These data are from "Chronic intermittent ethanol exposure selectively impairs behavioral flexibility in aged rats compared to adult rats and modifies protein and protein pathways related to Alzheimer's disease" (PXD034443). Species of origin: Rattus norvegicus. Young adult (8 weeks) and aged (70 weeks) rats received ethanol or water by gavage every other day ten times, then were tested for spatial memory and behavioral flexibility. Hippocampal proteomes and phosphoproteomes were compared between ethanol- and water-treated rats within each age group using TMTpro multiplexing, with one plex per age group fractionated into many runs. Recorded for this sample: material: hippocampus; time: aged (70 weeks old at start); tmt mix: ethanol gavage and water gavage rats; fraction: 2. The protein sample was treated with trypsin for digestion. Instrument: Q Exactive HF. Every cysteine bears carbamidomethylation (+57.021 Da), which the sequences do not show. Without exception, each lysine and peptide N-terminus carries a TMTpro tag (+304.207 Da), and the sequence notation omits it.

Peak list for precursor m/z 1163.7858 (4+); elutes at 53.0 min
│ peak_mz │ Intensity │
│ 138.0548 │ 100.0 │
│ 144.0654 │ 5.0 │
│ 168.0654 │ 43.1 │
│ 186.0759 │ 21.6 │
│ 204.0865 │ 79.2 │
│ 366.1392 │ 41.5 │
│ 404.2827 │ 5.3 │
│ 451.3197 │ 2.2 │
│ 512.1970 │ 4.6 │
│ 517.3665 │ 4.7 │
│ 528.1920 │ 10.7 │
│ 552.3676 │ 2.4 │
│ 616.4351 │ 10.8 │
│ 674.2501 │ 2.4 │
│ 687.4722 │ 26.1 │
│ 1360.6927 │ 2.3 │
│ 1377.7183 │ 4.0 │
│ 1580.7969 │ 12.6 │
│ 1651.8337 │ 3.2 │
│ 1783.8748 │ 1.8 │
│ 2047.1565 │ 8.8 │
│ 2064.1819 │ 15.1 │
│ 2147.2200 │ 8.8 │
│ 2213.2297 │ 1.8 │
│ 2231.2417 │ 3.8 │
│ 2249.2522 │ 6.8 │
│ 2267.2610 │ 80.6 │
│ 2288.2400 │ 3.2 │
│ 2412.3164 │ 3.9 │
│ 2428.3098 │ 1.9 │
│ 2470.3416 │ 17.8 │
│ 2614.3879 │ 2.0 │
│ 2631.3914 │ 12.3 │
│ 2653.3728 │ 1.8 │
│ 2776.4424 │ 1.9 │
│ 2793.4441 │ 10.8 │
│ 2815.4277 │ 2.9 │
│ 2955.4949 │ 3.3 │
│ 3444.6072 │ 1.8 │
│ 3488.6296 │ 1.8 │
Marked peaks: 451.3197 (y(1)+ +K); 552.3676 (y(2)+ +T); 1377.7183 (y(10)+); 404.2827 (b(1)+ +V); 517.3665 (b(2)+ +L); 616.4351 (b(3)+ +V); 687.4722 (b(4)+ +A); 1360.6927 (y(10)-NH3+); 138.0548 (HexNAc fragment oxonium); 144.0654 (HexNAc fragment oxonium); 168.0654 (HexNAc-2H2O oxonium); 186.0759 (HexNAc-H2O oxonium); 204.0865 (HexNAc oxonium); 366.1392 (HexHexNAc oxonium); 512.1970 (HexHexNAcFuc oxonium); 528.1920 (Hex2HexNAc oxonium); 2064.1819 (Y0+); 2267.2610 (Y1+); 2470.3416 (Y2+)
Suggested sequence: VLVAPPSEEANTTK plus an N-glycan near 2588 Da; its composition is open (confidence 90%)
Precursor neutral mass: 4651.114 Da